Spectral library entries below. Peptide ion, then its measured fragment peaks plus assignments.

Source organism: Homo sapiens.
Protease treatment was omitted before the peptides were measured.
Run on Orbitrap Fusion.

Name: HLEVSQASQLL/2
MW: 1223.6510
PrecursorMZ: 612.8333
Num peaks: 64
86.094 79
101.070 33 imm(Q)
105.065 12
110.071 47 imm(H)
120.080 22
129.066 12
129.102 22
132.101 20 y1
136.075 36
143.118 14
173.483 66
185.164 13
198.087 22 int(SQ-H2O)
199.180 16
216.098 60 int(SQ)
223.155 39 a2
227.174 15 y2-H2O
245.186 120 y2
249.159 16
251.150 82 b2
269.125 13
277.154 12
295.127 15
353.157 24
355.232 12 y3-H2O
358.068 19
362.182 51 b3-H2O
373.244 12 y3
380.192 57 b3
383.197 60 b7^2
400.219 15 int(ASQL)
426.715 42 b8^2
434.139 20
451.266 17 a4
460.279 13 y4
479.261 97 b4
501.719 16
502.713 11
565.310 20
566.294 49 b5
583.321 19
604.816 15
676.341 79 b6-H2O
686.760 14
694.351 146 b6
711.132 40
713.126 41
726.499 13
737.394 19 a7
765.389 148 b7
776.412 17
791.394 23
834.408 155 b8-H2O
852.419 108 b8
865.425 17
869.448 24
883.416 67
962.468 313 b9-H2O
980.479 698 b9
1076.547 31
1093.560 999 b10
1206.648 104
1223.921 50
1224.644 430
Chance of being right: 99%

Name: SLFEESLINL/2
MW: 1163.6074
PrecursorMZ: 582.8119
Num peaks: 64
86.097 999 imm(L/I)
87.055 92 imm(N)
89.060 79
108.045 111
120.081 417 imm(F)
132.102 371 y1
166.086 109
173.129 685 a2
173.484 305
187.108 143
200.140 111
201.124 304 b2
212.092 281
219.175 191
228.135 188 y2-H2O
229.119 422 y2-NH3
233.166 73
246.145 847 y2
249.124 103 int(FE-CO)
259.092 64 int(EE)
277.119 281 int(FE)
277.140 69
317.186 67
327.141 96
328.115 93 int(EES-H2O)
342.203 102 y3-NH3
346.123 82 int(EES)
348.192 105 b3
359.230 131 y3
383.228 86
406.162 198 int(FEE)
459.223 69 b4-H2O
460.243 91
475.183 111
477.238 146 b4
517.263 104
524.118 129
530.299 128
559.345 105 y5
561.257 87
574.305 186
588.268 153 b5-H2O
606.280 373 b5
657.289 108
659.344 77
675.299 187 b6-H2O
688.390 102 y6
693.310 107 b6
719.361 98
770.375 175
788.385 632 b7-H2O
806.395 579 b7
817.427 86 y7
891.486 108 a8
901.470 224 b8-H2O
919.479 950 b8
947.467 86 y8-NH3
964.502 374 y8
982.581 76
1015.518 84 b9-H2O
1016.492 97 b9-NH3
1033.522 364 b9
1092.683 94
1164.620 512 precursor
Chance of being right: 99%

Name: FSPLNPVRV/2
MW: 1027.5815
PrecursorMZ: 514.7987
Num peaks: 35
86.096 46 imm(L/I)
120.081 116 imm(F)
162.092 31
169.134 13 int(PV-CO)
183.149 106 int(PL-CO)
197.129 11 int(PV)
207.113 75 a2
211.144 54 int(PL)
235.108 55 b2
257.161 11 y2-NH3
274.188 13 y2
325.188 53 int(PLN)
348.214 12
371.241 35
445.245 16 b4
453.283 24 y4-NH3
468.258 10
470.309 212 y4
485.284 42
559.288 25 b5
567.326 28 y5-NH3
584.353 291 y5
595.321 13
598.368 26
677.409 14 int(PLNPVR)
695.420 40
697.436 146 y6
708.407 16
768.473 23
794.490 999 y7
881.520 67 y8
891.506 11
911.510 22 b8
1010.581 72
1028.590 771 precursor
Chance of being right: 99%

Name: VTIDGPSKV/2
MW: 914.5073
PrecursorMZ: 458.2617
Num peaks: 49
84.081 30 imm(K-NH3)
86.097 171 imm(L/I)
110.071 12
118.086 19 y1
127.087 18 int(GP-CO)
128.107 59
138.091 10
155.082 19 int(GP)
155.118 11
157.097 11 int(PS-CO)
157.134 36
173.129 129 a2
183.113 25 b2-H2O
185.092 13 int(PS)
185.129 15
187.144 61
201.124 144 b2
216.135 28 int(SK)
224.104 13 int(GPS-H2O)
228.135 19
242.114 17 int(GPS)
246.182 39 y2
257.197 94
266.125 15
296.198 39 b3-H2O
313.188 45 int(PSK)
339.130 21
357.142 13 int(DGPS)
370.209 24 int(GPSK)
395.248 17
429.236 21 b4
430.267 42 y4
485.237 10
487.289 167 y5
584.305 20 y6-H2O
598.321 19
602.316 223 y6
670.345 12 b7
686.429 23
687.430 57
692.390 15
697.390 26 y7-H2O
714.397 12
715.400 414 y7
730.339 31
798.435 87 b8
816.447 230 y8
897.507 95
915.516 999 precursor
Chance of being right: 99%